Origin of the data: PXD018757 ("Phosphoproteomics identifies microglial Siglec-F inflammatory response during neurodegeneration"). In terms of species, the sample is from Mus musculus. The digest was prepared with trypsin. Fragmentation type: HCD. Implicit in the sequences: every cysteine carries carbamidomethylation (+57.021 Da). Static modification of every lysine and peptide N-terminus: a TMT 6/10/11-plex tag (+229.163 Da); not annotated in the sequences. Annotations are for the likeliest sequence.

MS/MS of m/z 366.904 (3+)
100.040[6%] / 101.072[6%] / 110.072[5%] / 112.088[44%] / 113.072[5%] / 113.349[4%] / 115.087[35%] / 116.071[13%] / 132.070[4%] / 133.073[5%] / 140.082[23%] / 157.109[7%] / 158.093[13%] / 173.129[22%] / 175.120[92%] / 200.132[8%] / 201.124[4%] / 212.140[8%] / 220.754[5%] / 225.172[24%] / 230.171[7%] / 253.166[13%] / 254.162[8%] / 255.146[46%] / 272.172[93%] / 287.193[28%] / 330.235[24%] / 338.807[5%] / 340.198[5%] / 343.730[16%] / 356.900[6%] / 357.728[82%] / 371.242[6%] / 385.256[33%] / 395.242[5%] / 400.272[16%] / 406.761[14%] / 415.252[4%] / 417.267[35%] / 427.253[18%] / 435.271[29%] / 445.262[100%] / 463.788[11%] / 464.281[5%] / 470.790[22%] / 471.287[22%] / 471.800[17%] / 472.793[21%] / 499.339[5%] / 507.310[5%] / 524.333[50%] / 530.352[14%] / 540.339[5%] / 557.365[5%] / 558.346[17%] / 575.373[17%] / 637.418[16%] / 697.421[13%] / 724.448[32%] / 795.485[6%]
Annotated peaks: y1 = 175.120; y2 = 272.172; y3 = 385.256; y6^2 = 371.242; y7^2 = 406.761; b1 = 287.193; b3 = 445.262; b4 = 558.346; b5^2 = 357.728; y1-18 = 157.109; y1-17 = 158.093; y2-18 = 254.162; y2-17 = 255.146; y4-17 = 524.333; y5-17 = 637.418; y6-17 = 724.448; y7-17 = 795.485; b3-18 = 427.253; b4-18 = 540.339; b5-17 = 697.421; a2 = 330.235; a3 = 417.267; a4 = 530.352; internal SI-28 = 173.129; internal SI = 201.124; immonium R-17 = 112.088; whole tag = 230.171
Proposed peptides:
- GASIRIPR (confidence 99%)
Elemental formula: C45[13C]4H88N15[15N]O12
Calculated mass: 1097.6872 Da
Share of listed intensity explained: 69%
Backbone bonds with an ion: 7 of 7
Organism: Mus musculus
Observed mass: 1097.690 Da